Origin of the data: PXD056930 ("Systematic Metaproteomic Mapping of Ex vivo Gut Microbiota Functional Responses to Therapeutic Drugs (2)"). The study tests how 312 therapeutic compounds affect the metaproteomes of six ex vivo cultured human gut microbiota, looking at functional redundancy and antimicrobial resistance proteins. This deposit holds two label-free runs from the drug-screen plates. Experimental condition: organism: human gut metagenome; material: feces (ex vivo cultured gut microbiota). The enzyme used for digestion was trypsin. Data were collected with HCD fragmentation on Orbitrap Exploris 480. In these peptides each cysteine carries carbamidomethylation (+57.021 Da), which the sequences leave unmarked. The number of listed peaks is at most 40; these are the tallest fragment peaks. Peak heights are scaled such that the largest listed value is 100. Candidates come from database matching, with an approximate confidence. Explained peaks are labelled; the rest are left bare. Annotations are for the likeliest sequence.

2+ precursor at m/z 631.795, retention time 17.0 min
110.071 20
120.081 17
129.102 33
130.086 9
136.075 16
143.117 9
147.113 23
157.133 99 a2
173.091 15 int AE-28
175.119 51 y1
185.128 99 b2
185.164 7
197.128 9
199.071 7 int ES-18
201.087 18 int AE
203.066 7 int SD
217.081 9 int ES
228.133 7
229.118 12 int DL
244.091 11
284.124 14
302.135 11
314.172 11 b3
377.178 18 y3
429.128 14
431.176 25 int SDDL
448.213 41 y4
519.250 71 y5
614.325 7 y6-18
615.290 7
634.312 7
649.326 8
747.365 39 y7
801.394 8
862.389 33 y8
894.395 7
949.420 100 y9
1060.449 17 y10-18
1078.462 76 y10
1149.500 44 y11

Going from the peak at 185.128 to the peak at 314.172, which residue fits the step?
Subtraction gives 129.044, which matches the residue mass of glutamate (E) (129.043).

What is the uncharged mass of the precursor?
The value is 1261.575 Da, the product of (m/z − 1.00728) and 2.

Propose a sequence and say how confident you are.
LAESDDLAASDR
ID confidence: 99%
Next best: none